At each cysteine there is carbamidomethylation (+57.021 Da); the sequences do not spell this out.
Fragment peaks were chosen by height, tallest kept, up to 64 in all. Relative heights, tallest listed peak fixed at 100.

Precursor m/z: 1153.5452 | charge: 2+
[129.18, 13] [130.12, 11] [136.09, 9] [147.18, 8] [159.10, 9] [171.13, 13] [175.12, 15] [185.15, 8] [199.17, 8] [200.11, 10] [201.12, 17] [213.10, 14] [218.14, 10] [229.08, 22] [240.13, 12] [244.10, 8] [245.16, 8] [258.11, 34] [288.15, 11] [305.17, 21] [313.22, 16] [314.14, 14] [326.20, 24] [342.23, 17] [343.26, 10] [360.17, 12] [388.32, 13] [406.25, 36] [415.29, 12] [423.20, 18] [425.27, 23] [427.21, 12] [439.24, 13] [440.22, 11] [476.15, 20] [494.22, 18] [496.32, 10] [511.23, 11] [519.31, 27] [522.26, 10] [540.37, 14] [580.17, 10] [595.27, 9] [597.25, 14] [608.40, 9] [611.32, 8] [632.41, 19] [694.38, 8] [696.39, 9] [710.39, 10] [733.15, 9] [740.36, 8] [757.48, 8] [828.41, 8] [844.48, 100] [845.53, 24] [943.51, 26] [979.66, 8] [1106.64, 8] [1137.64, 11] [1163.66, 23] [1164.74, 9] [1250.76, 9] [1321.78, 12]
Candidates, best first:
- IGSMFACNDFGYVPDIITSAK: 0.99
PTMs: only the fixed ones
Chemical formula: C103H156N24O32S2
Calculated mass: 2305.0759 Da
Precursor mass error: -0.0 ppm
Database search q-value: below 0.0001
Precursor neutral mass: 2305.076 Da
Order not shown by the fragments: I1-G2, M4-F10, P14-D15
Matched peaks:
[129.18, 13](y1-18) [130.12, 11](?) [136.09, 9](imm Y) [147.18, 8](y1) [159.10, 9](?) [171.13, 13](b2) [175.12, 15](?) [185.15, 8](?) [199.17, 8](?) [200.11, 10](y2-18) [201.12, 17](y2-17) [213.10, 14](?) [218.14, 10](y2) [229.08, 22](?) [240.13, 12](b3-18) [244.10, 8](?) [245.16, 8](?) [258.11, 34](b3) [288.15, 11](y3-17) [305.17, 21](y3) [313.22, 16](?) [314.14, 14](?) [326.20, 24](?) [342.23, 17](?) [343.26, 10](?) [360.17, 12](?) [388.32, 13](?) [406.25, 36](y4) [415.29, 12](?) [423.20, 18](?) [425.27, 23](?) [427.21, 12](?) [439.24, 13](?) [440.22, 11](?) [476.15, 20](?) [494.22, 18](?) [496.32, 10](?) [511.23, 11](?) [519.31, 27](y5) [522.26, 10](?) [540.37, 14](?) [580.17, 10](?) [595.27, 9](?) [597.25, 14](?) [608.40, 9](?) [611.32, 8](?) [632.41, 19](y6) [694.38, 8](?) [696.39, 9](?) [710.39, 10](?) [733.15, 9](?) [740.36, 8](?) [757.48, 8](?) [828.41, 8](?) [844.48, 100](y8) [845.53, 24](y8 isotope) [943.51, 26](y9) [979.66, 8](?) [1106.64, 8](y10) [1137.64, 11](?) [1163.66, 23](y11) [1164.74, 9](y11 isotope) [1250.76, 9](?) [1321.78, 12](?)

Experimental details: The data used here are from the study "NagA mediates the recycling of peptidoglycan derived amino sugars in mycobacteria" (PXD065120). The origin of the sample is Mycolicibacterium smegmatis. Sample details: material: whole cells; medium: Middlebrook 7H9; time: mid-exponential phase (OD600 0.8); genotype: wild type. Digestion was done with trypsin. Run on Orbitrap Fusion. Fragment tolerance: 0.5 m/z.